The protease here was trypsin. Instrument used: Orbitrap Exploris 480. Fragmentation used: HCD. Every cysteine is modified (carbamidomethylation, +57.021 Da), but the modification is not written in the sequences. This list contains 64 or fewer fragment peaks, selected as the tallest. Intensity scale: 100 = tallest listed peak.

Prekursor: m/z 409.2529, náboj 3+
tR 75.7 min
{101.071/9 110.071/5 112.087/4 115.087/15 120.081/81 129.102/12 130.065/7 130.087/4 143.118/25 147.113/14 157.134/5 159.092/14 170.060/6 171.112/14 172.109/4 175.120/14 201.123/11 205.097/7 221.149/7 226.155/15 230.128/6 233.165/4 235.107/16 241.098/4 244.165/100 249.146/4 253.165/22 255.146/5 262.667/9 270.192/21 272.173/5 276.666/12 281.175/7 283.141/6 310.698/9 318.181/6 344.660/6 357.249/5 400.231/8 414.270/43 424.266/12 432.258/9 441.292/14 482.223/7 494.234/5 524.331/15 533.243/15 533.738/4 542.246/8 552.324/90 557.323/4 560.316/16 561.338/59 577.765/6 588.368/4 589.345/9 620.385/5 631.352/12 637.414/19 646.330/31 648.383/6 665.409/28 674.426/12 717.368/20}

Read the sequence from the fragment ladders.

Neutral mass 1224.737 Da (precursor m/z 409.2529, 3+).

Stepping through the y ions from the C-terminus, beginning from water plus a proton (19.018):
y1 147.113: +128.095 = K
y2 244.165: +97.052 = P
y3 357.249: +113.084 = L/I
y4 414.270: +57.021 = G
y5 561.338: +147.068 = F
y6 674.426: +113.088 = L/I
Subtracting the last y ion from MH+: 551.32 = a gap that this step does not resolve

Take a proton (1.007) as the start and read the b series from the N-terminus:
b2 270.192: +269.185 = perhaps L/I + R (order unknown)
b4 424.266: +154.074 = perhaps G + P (order unknown)
b5 552.324: +128.058 = Q
b6 665.409: +113.085 = L/I

Putting the steps together: [269.185 Da][154.074 Da]QLFGLPK. This is not a full sequence. Any L could be I.

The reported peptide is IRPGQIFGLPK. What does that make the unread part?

269.185 Da is IR, whose residues add up to 269.185.
154.074 Da is PG, whose residues add up to 154.074.
Peptide mass: 1224.734 Da (calculated).

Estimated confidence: 99%
Annotated peaks: Imm-Q (101.071), Imm-R-17 (112.087), Imm-F (120.081), y1-18 (129.102), y1-17 (130.087), internal GL-28 (143.118), y1 (147.113), internal GL (171.112), b3-18(2+) (175.120), internal FG (205.097), y2-18 (226.155), y2 (244.165), b2-17 (253.165), b2 (270.192), b5(2+) (276.666), y5(2+) (281.175), internal PGQ (283.141), internal IFG (318.181), y3 (357.249), y4 (414.270), b4 (424.266), a5 (524.331), b5 (552.324), y5 (561.338), a6 (637.414), b6-17 (648.383), b6 (665.409), y6 (674.426)